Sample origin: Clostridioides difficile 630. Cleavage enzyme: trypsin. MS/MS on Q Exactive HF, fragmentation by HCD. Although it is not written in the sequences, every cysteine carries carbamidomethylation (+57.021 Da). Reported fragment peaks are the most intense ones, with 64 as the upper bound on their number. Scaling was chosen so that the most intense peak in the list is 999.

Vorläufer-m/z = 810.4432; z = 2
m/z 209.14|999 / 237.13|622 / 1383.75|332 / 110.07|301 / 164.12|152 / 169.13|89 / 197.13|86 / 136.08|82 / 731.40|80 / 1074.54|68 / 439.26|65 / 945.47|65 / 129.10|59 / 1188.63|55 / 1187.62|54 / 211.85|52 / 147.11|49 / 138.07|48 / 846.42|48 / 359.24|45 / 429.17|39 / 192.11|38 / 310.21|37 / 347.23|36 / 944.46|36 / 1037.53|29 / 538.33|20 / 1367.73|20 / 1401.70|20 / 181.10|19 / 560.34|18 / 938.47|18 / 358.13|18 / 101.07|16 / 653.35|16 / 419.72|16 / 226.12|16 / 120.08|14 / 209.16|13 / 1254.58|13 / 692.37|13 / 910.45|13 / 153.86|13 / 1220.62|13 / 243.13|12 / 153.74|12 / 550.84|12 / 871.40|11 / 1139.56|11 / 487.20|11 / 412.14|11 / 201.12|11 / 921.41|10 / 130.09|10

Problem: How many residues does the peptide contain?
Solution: 15 amino acid residues.

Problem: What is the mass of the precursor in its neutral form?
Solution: A neutral mass of 1618.872 Da follows from (m/z − 1.00728) × 2.

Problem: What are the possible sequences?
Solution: HVPVIEVDGNNVTVK (very strong, 99%)

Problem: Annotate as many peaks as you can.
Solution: 110.07 = immonium H, 129.10 = y1-H2O, 130.09 = y1-NH3, 147.11 = y1, 169.13 = int VP-CO, 197.13 = int VP, 201.12 = int VT, 209.14 = a2, 237.13 = b2, 243.13 = int IE, 310.21 = int PVI, 347.23 = y3, 439.26 = int PVIE, 538.33 = int PVIEV, 560.34 = y5, 653.35 = int PVIEVD, 692.37 = y13(2+), 731.40 = y7, 846.42 = y8, 1074.54 = y10, 1187.62 = y11, 1188.63 = y11 isotope, 1383.75 = y13